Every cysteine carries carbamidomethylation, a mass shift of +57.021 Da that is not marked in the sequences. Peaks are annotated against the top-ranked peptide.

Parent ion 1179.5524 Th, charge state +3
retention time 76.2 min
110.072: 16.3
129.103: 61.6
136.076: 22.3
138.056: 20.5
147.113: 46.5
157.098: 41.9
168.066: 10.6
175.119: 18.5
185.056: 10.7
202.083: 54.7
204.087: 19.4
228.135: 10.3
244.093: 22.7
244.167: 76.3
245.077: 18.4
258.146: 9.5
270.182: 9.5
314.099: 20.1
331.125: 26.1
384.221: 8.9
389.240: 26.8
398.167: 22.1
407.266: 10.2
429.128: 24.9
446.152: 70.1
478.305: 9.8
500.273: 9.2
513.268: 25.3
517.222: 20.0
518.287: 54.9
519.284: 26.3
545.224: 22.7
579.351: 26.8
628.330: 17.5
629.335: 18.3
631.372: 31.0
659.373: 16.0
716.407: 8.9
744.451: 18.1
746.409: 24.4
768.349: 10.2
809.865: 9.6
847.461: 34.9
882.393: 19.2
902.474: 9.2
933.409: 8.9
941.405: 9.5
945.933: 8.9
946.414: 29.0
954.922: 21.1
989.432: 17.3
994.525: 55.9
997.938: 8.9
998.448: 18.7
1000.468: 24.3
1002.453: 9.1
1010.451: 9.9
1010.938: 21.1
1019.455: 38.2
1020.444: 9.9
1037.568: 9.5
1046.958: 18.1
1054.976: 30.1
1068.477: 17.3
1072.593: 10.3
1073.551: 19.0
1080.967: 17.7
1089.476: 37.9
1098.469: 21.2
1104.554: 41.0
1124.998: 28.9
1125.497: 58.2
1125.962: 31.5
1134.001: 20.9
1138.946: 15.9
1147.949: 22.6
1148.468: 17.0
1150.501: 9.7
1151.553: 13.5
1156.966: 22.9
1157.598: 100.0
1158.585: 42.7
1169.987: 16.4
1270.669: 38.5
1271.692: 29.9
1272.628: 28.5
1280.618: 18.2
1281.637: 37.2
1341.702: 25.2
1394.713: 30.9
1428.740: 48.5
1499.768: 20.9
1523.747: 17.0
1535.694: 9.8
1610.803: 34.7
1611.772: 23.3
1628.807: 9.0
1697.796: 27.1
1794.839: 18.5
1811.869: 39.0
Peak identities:
y1 +K	147.11
y2 +P	244.17
y7	659.37
y8 +S	746.41
y9 +T	847.46
y10 +F	994.53
y11 +Y	1157.60
y12 +I	1270.67
y13 +A	1341.70
y14 +S	1428.74
y15 +A	1499.77
y16 +E	1628.81
b1 +(+43.01)-L	157.10
b2 +L	270.18
b3 +N	384.22
b4 +E	513.27
b13	1535.69
b13(2+)	768.35
b17(2+)	954.92
b18(2+) +E	1019.46
b19(2+) +A	1054.98
b20(2+) +S	1098.47
b21(2+) +A	1134.00
y16-18	1610.80
y16-17	1611.77
b14-18(2+)	809.87
b16-17(2+)	882.39
b17-18(2+)	945.93
b17-17(2+)	946.41
b18-18(2+)	1010.45
b18-17(2+)	1010.94
b20-18(2+)	1089.48
b21-18(2+)	1125.00
b21-17(2+)	1125.50
a1	129.10
internal LN	228.14
internal NE	244.09
internal SGL	258.15
imm(H)	110.07
imm(Y)	136.08
Rank 1: (+43.01)-LLNEASTTHHCVETGSQEASAIYFTSGTSGLPK - probable, 90%
Formula: C150H234N42O55S
Intensity explained: 47%
Residues whose order the peaks leave open: A5-E13, T14-Q17, G27-L31

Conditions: The sample derives from Homo sapiens. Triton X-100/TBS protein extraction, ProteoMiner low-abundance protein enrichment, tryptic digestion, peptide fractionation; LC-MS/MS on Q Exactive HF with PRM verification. Experimental condition: material: liver tissue; method: LC-MS/MS, Q Exactive HF. Digested with trypsin. Peptide fragmentation: HCD.